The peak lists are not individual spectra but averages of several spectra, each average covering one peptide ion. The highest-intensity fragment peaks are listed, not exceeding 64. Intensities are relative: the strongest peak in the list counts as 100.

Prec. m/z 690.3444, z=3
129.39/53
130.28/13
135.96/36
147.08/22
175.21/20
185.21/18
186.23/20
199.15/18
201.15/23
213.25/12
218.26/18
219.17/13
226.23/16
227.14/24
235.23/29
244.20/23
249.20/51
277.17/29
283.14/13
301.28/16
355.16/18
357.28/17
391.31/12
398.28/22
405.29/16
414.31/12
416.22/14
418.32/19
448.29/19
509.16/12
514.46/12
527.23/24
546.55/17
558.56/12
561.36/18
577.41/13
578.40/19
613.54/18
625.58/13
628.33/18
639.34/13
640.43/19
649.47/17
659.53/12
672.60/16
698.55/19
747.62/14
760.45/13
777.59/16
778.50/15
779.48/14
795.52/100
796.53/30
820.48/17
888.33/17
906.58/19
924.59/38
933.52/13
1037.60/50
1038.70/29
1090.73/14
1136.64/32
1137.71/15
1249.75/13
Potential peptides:
* FEQDGAGDIVIEPHLTEAK - high
PTMs: none | Theoretical neutral mass: 2068.0113 Da | Matched intensity: 44% | Backbone bonds with an ion: 13 of 18 | Order not shown by the fragments: F1-E2, D4-G5, A6-D8, T16-E17
What each peak is:
129.39/53 none
130.28/13 none
135.96/36 none
147.08/22 y1
175.21/20 none
185.21/18 none
186.23/20 none
199.15/18 none
201.15/23 y2-NH3
213.25/12 none
218.26/18 y2
219.17/13 none
226.23/16 none
227.14/24 none
235.23/29 none
244.20/23 none
249.20/51 a2
277.17/29 b2
283.14/13 none
301.28/16 none
355.16/18 none
357.28/17 none
391.31/12 none
398.28/22 y7++
405.29/16 b3
414.31/12 none
416.22/14 none
418.32/19 none
448.29/19 y4
509.16/12 none
514.46/12 none
527.23/24 none
546.55/17 none
558.56/12 none
561.36/18 y5
577.41/13 b5
578.40/19 none
613.54/18 none
625.58/13 y11++
628.33/18 none
639.34/13 none
640.43/19 none
649.47/17 none
659.53/12 none
672.60/16 none
698.55/19 y6
747.62/14 none
760.45/13 none
777.59/16 none
778.50/15 none
779.48/14 none
795.52/100 y7
796.53/30 y7 iso1
820.48/17 b8
888.33/17 none
906.58/19 none
924.59/38 y8
933.52/13 b9
1037.60/50 y9
1038.70/29 y9 iso1
1090.73/14 none
1136.64/32 y10
1137.71/15 y10 iso1
1249.75/13 y11

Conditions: Species: Zea mays. Fragmentation | HCD. Fragment masses are of low resolution, good to about 0.5 m/z.